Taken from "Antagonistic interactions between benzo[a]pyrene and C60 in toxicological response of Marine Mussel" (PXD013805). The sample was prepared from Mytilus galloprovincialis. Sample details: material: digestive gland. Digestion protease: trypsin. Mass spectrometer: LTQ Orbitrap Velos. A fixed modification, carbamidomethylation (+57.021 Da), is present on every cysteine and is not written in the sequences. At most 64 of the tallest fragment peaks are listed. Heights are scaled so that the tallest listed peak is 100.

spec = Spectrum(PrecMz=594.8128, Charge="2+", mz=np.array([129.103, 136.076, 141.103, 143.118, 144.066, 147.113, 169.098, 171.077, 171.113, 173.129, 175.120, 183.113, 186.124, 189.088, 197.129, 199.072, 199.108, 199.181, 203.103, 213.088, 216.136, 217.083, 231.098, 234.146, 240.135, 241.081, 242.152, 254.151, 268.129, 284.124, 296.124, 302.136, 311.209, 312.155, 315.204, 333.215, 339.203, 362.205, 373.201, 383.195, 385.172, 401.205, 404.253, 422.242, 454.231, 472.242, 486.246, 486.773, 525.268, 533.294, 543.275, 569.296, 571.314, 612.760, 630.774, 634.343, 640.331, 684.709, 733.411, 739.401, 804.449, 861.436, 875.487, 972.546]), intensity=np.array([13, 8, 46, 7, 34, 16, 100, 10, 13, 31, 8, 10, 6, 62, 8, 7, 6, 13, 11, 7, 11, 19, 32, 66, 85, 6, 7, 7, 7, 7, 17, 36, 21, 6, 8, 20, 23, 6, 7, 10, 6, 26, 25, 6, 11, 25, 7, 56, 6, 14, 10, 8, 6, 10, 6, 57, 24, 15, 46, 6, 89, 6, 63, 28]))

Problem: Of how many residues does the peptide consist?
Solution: Number of residues: 12.

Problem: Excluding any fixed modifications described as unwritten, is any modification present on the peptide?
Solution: No reportable modification.

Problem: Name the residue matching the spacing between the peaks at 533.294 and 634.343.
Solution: The observed gap, 101.049, agrees with the residue mass of threonine (T), 101.048.

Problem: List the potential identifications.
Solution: DTPAAVTEAVSK
Probability correct: 99%

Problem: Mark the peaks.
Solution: y1 (147.113), y2 (234.146), y3 (333.215), y4 (404.253), y5 (533.294), y6 (634.343), y7 (733.411), y8 (804.449), y9 (875.487), y10 (972.546), y10(2+) (486.773), b2 (217.083), b4 (385.172), y1-H2O (129.103), y2-H2O (216.136), y3-H2O (315.204), b2-H2O (199.072), b3-H2O (296.124), a2 (189.088), int(PA-CO) (141.103), int(AV-CO) (143.118), int(PA) (169.098), int(AV) (171.113), int(TP) (199.108), int(TE-CO) (203.103), int(TE-H2O) (213.088), int(TE) (231.098), int(PAA) (240.135), int(AAV) (242.152), int(TEA-H2O) (284.124), int(TEA) (302.136), int(PAAV) (339.203), int(AVTE) (401.205), int(PAAVTE) (569.296)